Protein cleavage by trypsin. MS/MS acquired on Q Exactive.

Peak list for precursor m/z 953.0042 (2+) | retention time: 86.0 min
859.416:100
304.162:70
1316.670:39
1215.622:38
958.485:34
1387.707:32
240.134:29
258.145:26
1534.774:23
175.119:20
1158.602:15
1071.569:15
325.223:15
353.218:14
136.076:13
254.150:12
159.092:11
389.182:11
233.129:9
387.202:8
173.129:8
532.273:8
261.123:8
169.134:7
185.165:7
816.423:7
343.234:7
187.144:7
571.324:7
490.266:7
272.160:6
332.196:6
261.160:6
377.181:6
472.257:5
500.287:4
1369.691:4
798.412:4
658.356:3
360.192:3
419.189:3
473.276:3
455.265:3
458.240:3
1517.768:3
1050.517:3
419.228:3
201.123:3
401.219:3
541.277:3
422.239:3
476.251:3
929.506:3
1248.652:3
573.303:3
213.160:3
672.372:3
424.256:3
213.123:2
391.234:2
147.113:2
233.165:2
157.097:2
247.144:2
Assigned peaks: 157.097 = b2 | 173.129 = int(SL-CO) | 175.119 = y1 | 201.123 = int(SL) | 233.165 = int(IF-CO) | 240.134 = b3-H2O | 254.150 = int(GTI-H2O) | 258.145 = b3 | 261.160 = int(IF) | 272.160 = int(GTI) | 304.162 = y2 | 332.196 = int(IFA) | 353.218 = b4-H2O | 377.181 = int(FATG) | 419.189 = y3 | 419.228 = int(GTIF) | 500.287 = b5-H2O | 532.273 = y4 | 571.324 = b6-H2O | 672.372 = b7-H2O | 816.423 = b9-H2O | 929.506 = b10-H2O | 958.485 = y8 | 1071.569 = y9 | 1158.602 = y10 | 1215.622 = y11 | 1316.670 = y12 | 1369.691 = y13-H2O | 1387.707 = y13 | 1534.774 = y14
Top hit: VGTIFATGSLIP(+15.99)AELDER
Reliability: 70%
Also possible: -